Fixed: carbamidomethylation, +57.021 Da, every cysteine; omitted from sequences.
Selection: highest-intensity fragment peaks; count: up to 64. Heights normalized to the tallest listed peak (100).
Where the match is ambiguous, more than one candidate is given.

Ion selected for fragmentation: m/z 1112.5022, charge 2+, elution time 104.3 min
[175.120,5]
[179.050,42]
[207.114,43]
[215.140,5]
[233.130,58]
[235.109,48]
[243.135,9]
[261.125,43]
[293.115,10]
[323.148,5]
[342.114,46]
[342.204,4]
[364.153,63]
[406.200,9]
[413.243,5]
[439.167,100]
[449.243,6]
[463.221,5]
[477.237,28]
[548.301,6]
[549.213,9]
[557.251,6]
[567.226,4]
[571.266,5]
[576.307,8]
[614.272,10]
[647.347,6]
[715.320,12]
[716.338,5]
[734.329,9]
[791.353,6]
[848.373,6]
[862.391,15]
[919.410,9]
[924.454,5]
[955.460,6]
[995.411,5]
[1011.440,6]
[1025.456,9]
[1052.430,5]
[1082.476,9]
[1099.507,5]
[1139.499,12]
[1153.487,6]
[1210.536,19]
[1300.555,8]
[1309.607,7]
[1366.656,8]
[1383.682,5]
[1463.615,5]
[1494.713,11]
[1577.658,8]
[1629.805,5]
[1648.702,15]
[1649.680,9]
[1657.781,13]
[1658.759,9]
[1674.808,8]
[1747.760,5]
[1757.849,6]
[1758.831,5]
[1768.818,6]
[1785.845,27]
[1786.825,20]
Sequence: AYELVANYFTGHQYQPYC, confident
Mods: only the fixed ones
Theoretical neutral mass: 2222.9731 Da
Explained intensity: 75%
Cleavages seen: 16 of 17
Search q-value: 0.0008
Measured neutral mass: 2222.990 Da
Specificity: one end was not made by the enzyme
Fragment ions: 179.050 = y1 | 342.114 = y2 | 439.167 = y3 | 567.226 = y4 | 995.411 = y7 | 1052.430 = y8 | 1153.487 = y9 | 1300.555 = y10 | 1463.615 = y11 | 1577.658 = y12 | 1648.702 = y13 | 1747.760 = y14 | 235.109 = b2 | 364.153 = b3 | 477.237 = b4 | 576.307 = b5 | 647.347 = b6 | 924.454 = b8 | 1366.656 = b12 | 1494.713 = b13 | 1657.781 = b14 | 1785.845 = b15 | 549.213 = y4-H2O | 1768.818 = b15-NH3 | 207.114 = a2 | 449.243 = a4 | 1757.849 = a15 | 215.140 = int EL-CO | 233.130 = int PY-CO | 243.135 = int EL | 261.125 = int PY | 293.115 = int YE | 323.148 = int GHQ | 342.204 = int ELV | 406.200 = int YEL | 413.243 = int ELVA | 557.251 = int HQYQ

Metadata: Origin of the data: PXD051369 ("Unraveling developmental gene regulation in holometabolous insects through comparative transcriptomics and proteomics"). Sample origin: Bombyx mori. The sample: material: whole animal; time: egg, freshly laid (white); stage: egg. Proteins were proteolysed with trypsin. Instrument = Orbitrap Exploris 480; fragmentation = HCD.